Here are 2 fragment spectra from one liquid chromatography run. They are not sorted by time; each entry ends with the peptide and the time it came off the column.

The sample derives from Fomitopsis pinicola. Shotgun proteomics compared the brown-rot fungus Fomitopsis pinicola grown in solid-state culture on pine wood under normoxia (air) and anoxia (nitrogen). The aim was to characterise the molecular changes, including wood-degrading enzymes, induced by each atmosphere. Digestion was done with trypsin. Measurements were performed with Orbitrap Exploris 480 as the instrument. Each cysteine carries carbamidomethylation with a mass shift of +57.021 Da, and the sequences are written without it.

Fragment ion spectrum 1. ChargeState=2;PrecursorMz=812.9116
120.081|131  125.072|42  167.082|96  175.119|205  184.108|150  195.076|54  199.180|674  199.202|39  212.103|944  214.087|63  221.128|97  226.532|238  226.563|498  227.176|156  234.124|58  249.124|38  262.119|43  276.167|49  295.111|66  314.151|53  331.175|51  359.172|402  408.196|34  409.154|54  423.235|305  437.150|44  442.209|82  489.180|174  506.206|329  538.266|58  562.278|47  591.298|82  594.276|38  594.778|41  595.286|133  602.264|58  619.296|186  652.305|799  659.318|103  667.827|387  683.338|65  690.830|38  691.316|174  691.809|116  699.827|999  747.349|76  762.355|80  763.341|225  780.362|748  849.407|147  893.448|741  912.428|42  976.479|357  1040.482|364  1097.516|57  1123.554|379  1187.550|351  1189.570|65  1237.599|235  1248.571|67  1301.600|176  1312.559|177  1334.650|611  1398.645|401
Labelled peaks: immonium F = 120.08; y1 = 175.12; int(PN-CO) = 184.11; a2 = 199.18; int(PN) = 212.10; int(FT-CO) = 221.13; b2 = 227.18; int(NF-CO) = 234.12; int(FT) = 249.12; int(NF) = 262.12; y2 = 276.17; int(FM[+15.9949]) = 295.11; int(PNF) = 359.17; int(FM[+15.9949]L) = 408.20; int(NFM[+15.9949]) = 409.15; y3 = 423.24; int(PNFM[+15.9949]) = 506.21; y4 = 538.27; y10-CH4SO^2 = 562.28; y10^2 = 594.28; y10^2 M+1 = 594.78; y5 = 595.29; y6 = 652.31; y12-CH4SO^2 = 667.83; y12-NH3^2 = 691.32; y12^2 = 699.83; int(PNFM[+15.9949]LQ) = 747.35; y7-H2O = 762.36; y7-NH3 = 763.34; y7 = 780.36; y8 = 893.45; y9-CH4SO = 976.48; y9 = 1040.48; y10-CH4SO = 1123.55; y10 = 1187.55; y11-CH4SO = 1237.60; y11 = 1301.60; y12-CH4SO = 1334.65; y12 = 1398.65
Peptide call: IIPNFM[+15.9949]LQGGDFTR
Assignment confidence: 0.99
Other contenders: none
tR = 74.3 min

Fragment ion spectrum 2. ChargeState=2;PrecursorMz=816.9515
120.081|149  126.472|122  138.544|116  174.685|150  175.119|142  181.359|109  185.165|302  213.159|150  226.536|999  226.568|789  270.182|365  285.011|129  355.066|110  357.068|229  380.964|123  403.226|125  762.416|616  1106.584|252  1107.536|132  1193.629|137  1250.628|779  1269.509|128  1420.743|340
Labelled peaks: y1 = 175.12; a2 = 185.17; b2 = 213.16; b3 = 270.18; y3 = 403.23; y6 = 762.42; y10 = 1106.58; y11 = 1193.63; y12 = 1250.63; y14 = 1420.74
Peptide call: VIGIGSGSTVPYVVER
Assignment confidence: 0.99
Other contenders: none
tR = 66.1 min